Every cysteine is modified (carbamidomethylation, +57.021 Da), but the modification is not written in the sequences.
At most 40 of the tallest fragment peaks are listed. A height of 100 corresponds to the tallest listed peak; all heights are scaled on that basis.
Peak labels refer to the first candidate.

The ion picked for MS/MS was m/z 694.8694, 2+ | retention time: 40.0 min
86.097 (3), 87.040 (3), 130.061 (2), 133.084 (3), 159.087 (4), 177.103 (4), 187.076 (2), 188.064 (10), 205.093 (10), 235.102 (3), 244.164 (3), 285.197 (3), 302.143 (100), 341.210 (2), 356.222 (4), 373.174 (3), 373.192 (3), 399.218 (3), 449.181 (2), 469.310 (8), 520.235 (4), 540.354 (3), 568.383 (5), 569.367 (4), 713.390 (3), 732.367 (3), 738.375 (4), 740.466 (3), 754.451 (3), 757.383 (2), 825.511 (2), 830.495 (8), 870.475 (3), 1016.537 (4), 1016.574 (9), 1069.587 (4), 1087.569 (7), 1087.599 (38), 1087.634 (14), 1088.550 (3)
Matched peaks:
* 86.097 = immonium L/I
* 205.093 = y1
* 285.197 = b3
* 302.143 = y2
* 356.222 = b4
* 373.192 = y3
* 449.181 = int. DFW
* 469.310 = b5
* 568.383 = b6
* 830.495 = b8
* 1016.574 = b9
* 1069.587 = b10-H2O
* 1087.599 = b10
ID: KGVALVDFWAPW
Confidence: 99%
Monoisotopic mass: 1387.7289 Da; Mass error: -3.3 ppm; Matched intensity: 66%; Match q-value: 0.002; Organism: Helicobacter pylori; Measured neutral mass: 1387.724 Da; Residues whose order the peaks leave open: K1-V3, D7-F8

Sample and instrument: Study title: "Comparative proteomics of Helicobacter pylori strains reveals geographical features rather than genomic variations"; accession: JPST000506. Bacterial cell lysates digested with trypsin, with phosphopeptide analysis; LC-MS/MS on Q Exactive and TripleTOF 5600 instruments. Sample details: organism: Helicobacter pylori. Protease: trypsin.